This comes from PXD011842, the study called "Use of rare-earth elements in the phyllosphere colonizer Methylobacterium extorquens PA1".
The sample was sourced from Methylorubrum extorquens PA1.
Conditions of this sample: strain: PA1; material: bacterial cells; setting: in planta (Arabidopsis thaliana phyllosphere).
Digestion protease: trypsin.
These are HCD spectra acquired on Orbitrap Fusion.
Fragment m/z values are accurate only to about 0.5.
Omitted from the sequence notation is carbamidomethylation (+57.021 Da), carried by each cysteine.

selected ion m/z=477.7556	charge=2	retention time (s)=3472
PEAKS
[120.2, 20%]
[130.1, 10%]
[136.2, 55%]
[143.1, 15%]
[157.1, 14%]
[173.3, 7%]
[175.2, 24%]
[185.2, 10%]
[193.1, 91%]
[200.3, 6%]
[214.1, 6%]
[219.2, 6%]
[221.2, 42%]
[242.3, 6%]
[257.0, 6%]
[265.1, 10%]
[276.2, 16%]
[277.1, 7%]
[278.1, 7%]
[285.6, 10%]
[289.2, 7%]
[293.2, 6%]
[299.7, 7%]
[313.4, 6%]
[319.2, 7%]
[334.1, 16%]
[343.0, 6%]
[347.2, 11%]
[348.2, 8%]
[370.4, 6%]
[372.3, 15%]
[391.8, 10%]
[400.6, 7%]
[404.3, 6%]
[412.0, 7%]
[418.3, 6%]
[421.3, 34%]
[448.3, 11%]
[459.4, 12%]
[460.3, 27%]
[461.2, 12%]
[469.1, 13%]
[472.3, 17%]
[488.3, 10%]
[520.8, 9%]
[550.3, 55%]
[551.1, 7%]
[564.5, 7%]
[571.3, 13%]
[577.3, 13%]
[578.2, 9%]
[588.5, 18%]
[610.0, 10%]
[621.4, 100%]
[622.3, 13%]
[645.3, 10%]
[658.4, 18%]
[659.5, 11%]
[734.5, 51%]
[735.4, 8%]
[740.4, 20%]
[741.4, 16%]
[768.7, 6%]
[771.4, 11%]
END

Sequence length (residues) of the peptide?
The peptide has 8 residues.

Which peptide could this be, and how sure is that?
GYLAEFVR (99%)

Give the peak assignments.
* 120.2 = imm F
* 136.2 = imm Y
* 157.1 = y1-18
* 175.2 = y1
* 193.1 = a2
* 221.2 = b2
* 334.1 = b3
* 404.3 = y3-17
* 421.3 = y3
* 550.3 = y4
* 621.4 = y5
* 622.3 = y5 iso1
* 734.5 = y6
* 735.4 = y6 iso1

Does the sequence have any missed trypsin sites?
Missed sites: 0.

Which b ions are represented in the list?
b2 and b3.